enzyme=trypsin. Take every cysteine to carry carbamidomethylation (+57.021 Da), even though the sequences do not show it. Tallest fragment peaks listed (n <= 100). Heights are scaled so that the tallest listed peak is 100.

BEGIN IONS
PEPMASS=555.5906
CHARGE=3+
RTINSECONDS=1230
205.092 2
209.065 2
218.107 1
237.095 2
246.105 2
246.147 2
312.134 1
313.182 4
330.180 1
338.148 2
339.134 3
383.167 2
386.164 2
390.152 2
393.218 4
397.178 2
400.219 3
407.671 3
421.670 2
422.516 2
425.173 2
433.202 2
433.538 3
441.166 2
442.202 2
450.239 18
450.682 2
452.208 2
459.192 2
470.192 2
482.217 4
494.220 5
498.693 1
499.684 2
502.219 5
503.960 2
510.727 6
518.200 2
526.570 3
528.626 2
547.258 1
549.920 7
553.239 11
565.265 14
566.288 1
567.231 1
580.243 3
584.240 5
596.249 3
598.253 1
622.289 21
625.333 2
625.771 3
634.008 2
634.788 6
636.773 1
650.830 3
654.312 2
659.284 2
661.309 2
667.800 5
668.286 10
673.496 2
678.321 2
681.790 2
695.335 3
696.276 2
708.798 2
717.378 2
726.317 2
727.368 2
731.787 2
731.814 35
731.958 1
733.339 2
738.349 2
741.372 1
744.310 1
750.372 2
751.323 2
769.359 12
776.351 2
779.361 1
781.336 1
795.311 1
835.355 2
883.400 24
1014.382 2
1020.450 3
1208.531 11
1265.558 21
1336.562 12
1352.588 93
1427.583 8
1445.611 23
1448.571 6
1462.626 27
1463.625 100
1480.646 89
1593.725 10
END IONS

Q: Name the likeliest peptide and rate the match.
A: ALQSGTSHNFGDGFAR
Conf.: 0.99
Next best: none

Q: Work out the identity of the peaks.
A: SGT internal (246.105), b3 (313.182), GTSH internal (383.167), y3 (393.218), b4 (400.219), y8-H2O^2+ (433.202), y8^2+ (442.202), y4 (450.239), y14^3+ (494.220), y9-NH3^2+ (502.219), y9^2+ (510.727), y5-H2O (547.258), precursor-NH3^3+ (549.920), y5 (565.265), y11-NH3^2+ (596.249), y6 (622.289), b13^2+ (636.773), y13-H2O^2+ (667.800), y13-NH3^2+ (668.286), y14-H2O^2+ (731.814), y7 (769.359), y8 (883.400), y9 (1020.450), y11 (1208.531), y12 (1265.558), y13 (1352.588), y14-H2O (1462.626), y14-NH3 (1463.625), y14 (1480.646), y15 (1593.725)